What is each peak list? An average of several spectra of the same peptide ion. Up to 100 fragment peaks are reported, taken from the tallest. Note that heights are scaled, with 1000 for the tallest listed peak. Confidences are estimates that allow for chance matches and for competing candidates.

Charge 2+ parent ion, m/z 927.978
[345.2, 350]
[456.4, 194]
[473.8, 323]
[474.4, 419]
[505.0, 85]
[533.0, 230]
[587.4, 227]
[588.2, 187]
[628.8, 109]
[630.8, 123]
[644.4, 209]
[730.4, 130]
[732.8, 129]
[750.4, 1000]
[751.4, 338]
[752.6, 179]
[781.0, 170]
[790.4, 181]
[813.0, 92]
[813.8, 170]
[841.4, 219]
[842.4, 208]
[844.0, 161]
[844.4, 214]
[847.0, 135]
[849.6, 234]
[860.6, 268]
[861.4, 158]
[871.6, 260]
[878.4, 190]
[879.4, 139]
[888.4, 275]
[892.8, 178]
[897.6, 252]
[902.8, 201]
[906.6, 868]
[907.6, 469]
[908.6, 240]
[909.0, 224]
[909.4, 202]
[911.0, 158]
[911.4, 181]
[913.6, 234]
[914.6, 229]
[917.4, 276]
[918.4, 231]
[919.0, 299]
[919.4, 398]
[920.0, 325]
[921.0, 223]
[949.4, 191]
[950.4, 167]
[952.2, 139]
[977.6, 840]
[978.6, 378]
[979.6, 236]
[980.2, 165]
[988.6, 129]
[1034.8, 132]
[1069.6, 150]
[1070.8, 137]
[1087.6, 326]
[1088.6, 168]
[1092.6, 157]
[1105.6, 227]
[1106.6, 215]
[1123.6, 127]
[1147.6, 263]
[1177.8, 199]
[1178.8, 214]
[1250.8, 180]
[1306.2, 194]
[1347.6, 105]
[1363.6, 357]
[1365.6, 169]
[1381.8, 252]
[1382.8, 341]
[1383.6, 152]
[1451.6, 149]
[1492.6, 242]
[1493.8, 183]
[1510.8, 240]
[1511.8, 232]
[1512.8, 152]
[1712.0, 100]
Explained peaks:
345.2  y3 +PTK
474.4  y4 +E
587.4  y5 +L
750.4  y6 +Y
849.6  y7 +V
906.6  y8 +G
977.6  y9 +A
1177.8  y11 +SI
878.4  b8
949.4  b9 +A
1105.6  b11 +GV
1381.8  b13 +YL
1510.8  b14 +E
456.4  y4-18
860.6  b8-18
988.6  b10-18
1087.6  b11-18
1250.8  b12-18
1363.6  b13-18
919.4  precursor-18^2
751.4  y6 13C
861.4  b8-18 13C
907.6  y8 13C
978.6  y9 13C
1511.8  b14 13C
Interpretation: YLQGSESIAGVYLEPTK
Confidence in the match: almost certain, 99%
Elemental formula: C84H131N19O28
Share of listed intensity explained: 43%
Cleavages seen: 8 of 16
Order not shown by the fragments: Y1-E6, S7-I8, P15-K17

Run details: Sample: Danio rerio. Fragmented using CID. The fragment scans are low resolution (about ±0.5 m/z).